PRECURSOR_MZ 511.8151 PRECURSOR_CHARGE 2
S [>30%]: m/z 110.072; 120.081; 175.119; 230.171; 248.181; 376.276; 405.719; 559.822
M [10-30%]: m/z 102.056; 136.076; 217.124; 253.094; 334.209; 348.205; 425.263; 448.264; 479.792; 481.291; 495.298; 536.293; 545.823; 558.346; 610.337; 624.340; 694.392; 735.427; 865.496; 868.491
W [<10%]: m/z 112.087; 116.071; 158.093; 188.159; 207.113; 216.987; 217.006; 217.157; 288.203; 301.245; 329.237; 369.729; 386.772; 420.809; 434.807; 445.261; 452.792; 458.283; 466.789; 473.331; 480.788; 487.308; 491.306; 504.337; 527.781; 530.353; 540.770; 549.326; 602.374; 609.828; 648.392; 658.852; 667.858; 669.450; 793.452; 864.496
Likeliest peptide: [TMT6plex]-VYGVSLR
Certainty: good, 90%
Modifications: a TMT 6/10/11-plex tag on the N-terminus; Source protein: SH3 domain-binding protein 1 (Sh3bp1, D3ZFJ3); Position in protein: 273-279; Protein's organism: Rattus norvegicus; Neutral mass: 1021.616 Da; Residues the ladder does not order: Y2-G3
Peaks accounted for: 230.171 = intact tag | 175.119 = y1 | 694.392 = y6 | 735.427 = b5 | 136.076 = imm(Y) | 329.237 = b1 | 158.093 = y1-NH3 | 549.326 = b3 | 112.087 = imm(R-NH3) | 301.245 = a1 | 648.392 = b4 | 288.203 = y2

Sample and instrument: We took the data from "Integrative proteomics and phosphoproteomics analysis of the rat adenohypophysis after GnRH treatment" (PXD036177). Organism of origin: Rattus norvegicus. The study asks how gonadotropin-releasing hormone (GnRH) stimulation changes protein abundance and protein phosphorylation in the rat adenohypophysis, in relation to FSH synthesis and secretion. Male rats received a GnRH analog (gonadorelin) or served as negative controls, three pooled replicates per group. Samples were TMT-labelled, combined, fractionated by high-pH HPLC and analysed for the proteome and an IMAC-enriched phosphoproteome. Conditions of this sample: material: adenohypophysis; multiplexed conditions: negative control and GnRH (gonadorelin) treated. Digest: trypsin. Spectra from Q Exactive HF, fragmentation method HCD.